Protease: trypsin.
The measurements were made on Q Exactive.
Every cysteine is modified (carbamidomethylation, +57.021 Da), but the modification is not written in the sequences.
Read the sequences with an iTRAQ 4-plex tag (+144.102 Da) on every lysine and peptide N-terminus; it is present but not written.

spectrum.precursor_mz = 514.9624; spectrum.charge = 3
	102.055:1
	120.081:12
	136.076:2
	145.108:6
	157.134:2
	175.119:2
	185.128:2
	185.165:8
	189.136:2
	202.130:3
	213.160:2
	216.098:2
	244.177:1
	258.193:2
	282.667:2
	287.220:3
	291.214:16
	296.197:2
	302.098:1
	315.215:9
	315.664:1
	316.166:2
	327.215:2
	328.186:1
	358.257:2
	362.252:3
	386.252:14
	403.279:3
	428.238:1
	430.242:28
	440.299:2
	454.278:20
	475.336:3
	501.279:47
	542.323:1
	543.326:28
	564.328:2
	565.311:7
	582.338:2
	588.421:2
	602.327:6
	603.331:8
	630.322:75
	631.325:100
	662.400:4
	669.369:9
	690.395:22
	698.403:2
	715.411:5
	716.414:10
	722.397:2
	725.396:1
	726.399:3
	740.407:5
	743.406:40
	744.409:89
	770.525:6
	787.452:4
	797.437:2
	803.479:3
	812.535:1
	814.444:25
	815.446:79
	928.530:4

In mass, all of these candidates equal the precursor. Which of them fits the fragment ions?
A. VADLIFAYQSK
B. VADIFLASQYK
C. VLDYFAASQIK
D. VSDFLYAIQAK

The answer is B, VADIFLASQYK.

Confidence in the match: 0.99
Fragment matches:
  430.24 b3
  543.33 b4
  690.40 b5
  454.28 y2
  291.21 y1
  120.08 immonium F
  315.22 b2
  669.37 y4
  565.31 y3-NH3
  145.11 intact tag
  740.41 y5
  662.40 a5
  287.22 a2
  803.48 b6
  136.08 immonium Y
  564.33 y3-H2O
  722.40 y5-H2O
  582.34 y3
  244.18 b1